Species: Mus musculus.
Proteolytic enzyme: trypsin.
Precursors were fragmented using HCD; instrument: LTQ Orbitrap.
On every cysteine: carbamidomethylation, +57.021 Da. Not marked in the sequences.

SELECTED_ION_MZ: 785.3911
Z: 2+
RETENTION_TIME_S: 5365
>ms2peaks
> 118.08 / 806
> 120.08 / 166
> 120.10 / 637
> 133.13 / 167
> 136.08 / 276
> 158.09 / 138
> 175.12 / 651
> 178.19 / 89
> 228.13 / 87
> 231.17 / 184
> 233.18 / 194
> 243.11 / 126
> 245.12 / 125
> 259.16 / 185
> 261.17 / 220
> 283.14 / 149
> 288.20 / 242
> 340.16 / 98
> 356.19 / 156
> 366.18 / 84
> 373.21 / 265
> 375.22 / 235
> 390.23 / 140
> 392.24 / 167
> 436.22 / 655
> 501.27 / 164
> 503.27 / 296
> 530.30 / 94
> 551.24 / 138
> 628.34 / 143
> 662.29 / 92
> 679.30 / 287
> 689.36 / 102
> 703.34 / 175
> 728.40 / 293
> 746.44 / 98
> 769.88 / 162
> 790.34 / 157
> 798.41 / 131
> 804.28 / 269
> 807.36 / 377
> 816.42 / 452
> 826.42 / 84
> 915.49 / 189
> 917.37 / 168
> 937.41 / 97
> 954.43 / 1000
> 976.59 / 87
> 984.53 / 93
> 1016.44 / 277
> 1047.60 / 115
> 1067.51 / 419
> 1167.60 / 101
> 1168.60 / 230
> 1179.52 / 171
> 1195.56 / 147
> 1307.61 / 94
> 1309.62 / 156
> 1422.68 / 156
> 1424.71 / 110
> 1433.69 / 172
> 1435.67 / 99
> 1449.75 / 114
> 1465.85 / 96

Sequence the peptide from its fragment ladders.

Charge 2+ and m/z 785.3911 put the neutral mass of the precursor at 1568.768 Da.

y-ion ladder, read starting at the C-terminus, from H2O plus a proton (19.018):
y1 175.12: +156.10 = R
y? 436.22: +261.10 = a gap that fits F + N (order open)
y? 551.24: +115.02 = D
y? 679.30: +128.06 = Q
y? 807.36: +128.06 = Q
y? 954.43: +147.07 = F
y? 1067.51: +113.08 = L/I
y? 1195.56: +128.05 = Q
y? 1422.68: +227.12 = a gap that fits A + R, or L/I + N, or Q + V (order open)
Taking the last y ion from MH+ leaves 147.09 = residues left unassigned

b ions read from the N-terminal end; the starting point is a proton (1.007):
b2 261.17: +260.16 = a gap that fits F + L/I (order open)
b3 375.22: +114.05 = N
b4 503.27: +128.05 = Q

Across the two ladders, b 261.17 to the complement of y 1422.68: 113.07 = L/I

From these steps alone: [147.09]LNQLFQQD[261.10]R. Each L may be isoleucine.

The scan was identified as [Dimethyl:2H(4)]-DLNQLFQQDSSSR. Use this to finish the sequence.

Gap 147.09 -> [Dimethyl:2H(4)]-D (147.083)
Gap 261.10 -> SSS (261.096)
Whole peptide: calculated 1568.773 Da, measured 1568.768.

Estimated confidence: 0.90
Marked peaks: 120.08 is immonium F, 120.10 is a1, 158.09 is y1-NH3, 175.12 is y1, 228.13 is internal LN, 233.18 is a2, 243.11 is internal NQ, 245.12 is y2-NH3, 261.17 is b2, 340.16 is y6^2, 356.19 is internal LNQ, 375.22 is b3, 436.22 is y4, 503.27 is b4, 551.24 is y5, 662.29 is y6-NH3, 679.30 is y6, 703.34 is y12-NH3^2, 790.34 is y7-NH3, 807.36 is y7, 937.41 is y8-NH3, 954.43 is y8, 1067.51 is y9, 1195.56 is y10, 1309.62 is y11, 1422.68 is y12